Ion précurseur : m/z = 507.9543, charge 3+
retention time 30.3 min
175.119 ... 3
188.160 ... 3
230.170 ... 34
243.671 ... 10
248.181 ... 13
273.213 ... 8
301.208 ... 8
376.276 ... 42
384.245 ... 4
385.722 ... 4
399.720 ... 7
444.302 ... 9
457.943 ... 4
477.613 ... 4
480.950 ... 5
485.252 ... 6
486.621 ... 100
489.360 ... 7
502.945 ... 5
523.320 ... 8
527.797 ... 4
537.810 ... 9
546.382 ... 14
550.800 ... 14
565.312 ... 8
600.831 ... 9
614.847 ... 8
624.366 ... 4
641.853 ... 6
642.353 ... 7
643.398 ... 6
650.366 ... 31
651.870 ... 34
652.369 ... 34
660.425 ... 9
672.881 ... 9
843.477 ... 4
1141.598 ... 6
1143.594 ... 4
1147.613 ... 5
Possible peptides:
#1 (+229.16)-AM(+15.99)REENGLK(+229.16) (prob. 99%)
Mods: a TMT 6/10/11-plex tag on the N-terminus, oxidation on M2 and a TMT 6/10/11-plex tag on K9 | Monoisotopic mass: 1520.8387 Da | Backbone bonds with an ion: 6 of 8 | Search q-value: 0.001 | Residues whose order the peaks leave open: R3-E5
Annotation: 486.621 is parent-CH4SO³⁺; 376.276 is y1; 230.170 is intact tag; 546.382 is y3; 537.810 is y7²⁺; 660.425 is y4; 273.213 is a1; 301.208 is b1; 489.360 is y2; 643.398 is y4-NH3; 384.245 is b2-CH4SO

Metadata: Sample origin: Mus musculus. Sample conditions: material: spinal cord, Triton X-100 insoluble fraction; extract: 0.5% Triton X-100 insoluble fraction. For digestion, trypsin was used. Source instrument: Orbitrap Fusion Lumos.